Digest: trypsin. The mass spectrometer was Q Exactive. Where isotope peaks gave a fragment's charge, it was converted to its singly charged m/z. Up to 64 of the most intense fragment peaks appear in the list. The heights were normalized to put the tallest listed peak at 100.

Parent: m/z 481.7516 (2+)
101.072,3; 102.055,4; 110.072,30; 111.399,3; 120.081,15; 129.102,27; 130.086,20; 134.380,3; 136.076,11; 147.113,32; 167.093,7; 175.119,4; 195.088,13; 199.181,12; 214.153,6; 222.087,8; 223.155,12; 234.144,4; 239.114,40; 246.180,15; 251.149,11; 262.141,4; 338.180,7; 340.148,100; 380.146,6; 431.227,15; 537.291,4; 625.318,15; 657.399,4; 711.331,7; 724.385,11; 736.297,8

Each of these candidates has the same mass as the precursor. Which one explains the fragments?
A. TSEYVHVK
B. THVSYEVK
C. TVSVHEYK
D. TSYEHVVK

B - THVSYEVK. Matched b and y ions stand at 3 for A, 7 for B, 3 for C and 3 for D.

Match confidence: 99%
Peak annotations:
* 239.11 = b2
* 147.11 = y1
* 110.07 = imm. H
* 129.10 = y1-H2O
* 130.09 = y1-NH3
* 431.23 = y7++
* 246.18 = y2
* 625.32 = y5
* 724.39 = y6
* 136.08 = imm. Y
* 338.18 = b3
* 380.15 = SYE internal
* 102.06 = imm. E